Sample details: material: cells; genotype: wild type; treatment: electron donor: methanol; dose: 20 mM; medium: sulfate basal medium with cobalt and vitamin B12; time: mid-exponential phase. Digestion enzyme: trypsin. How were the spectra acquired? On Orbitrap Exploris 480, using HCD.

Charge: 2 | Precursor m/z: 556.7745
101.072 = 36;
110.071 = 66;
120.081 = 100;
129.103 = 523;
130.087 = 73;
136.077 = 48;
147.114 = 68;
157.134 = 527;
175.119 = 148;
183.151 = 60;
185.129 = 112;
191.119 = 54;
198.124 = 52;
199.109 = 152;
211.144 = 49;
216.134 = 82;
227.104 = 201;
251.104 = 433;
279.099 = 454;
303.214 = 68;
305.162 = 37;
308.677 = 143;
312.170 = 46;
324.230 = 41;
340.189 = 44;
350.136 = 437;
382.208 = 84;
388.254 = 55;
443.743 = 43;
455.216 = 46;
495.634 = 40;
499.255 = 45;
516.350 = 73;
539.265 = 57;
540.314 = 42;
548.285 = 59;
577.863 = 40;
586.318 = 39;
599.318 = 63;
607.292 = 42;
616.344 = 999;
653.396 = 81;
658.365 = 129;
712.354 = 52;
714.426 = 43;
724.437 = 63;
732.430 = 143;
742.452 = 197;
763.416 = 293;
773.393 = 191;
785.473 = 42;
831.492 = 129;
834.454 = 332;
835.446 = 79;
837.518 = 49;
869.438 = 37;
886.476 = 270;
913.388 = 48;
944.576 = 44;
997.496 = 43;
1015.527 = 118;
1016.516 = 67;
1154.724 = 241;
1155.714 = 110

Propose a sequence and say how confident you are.
DYAFPSEKR (high, 99%)

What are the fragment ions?
y1: 175.119
y2: 303.214
y5: 616.344
y5^2: 308.677
y6: 763.416
y6^2: 382.208
y7: 834.454
y8: 997.496
y8^2: 499.255
b2: 279.099
b3: 350.136
y5-17: 599.318
a2: 251.104
imm. F: 120.081
imm. Y: 136.077

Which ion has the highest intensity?
Ion y5 is the peak at m/z 616.344: the last 5 residues (PSEKR), charge 1+.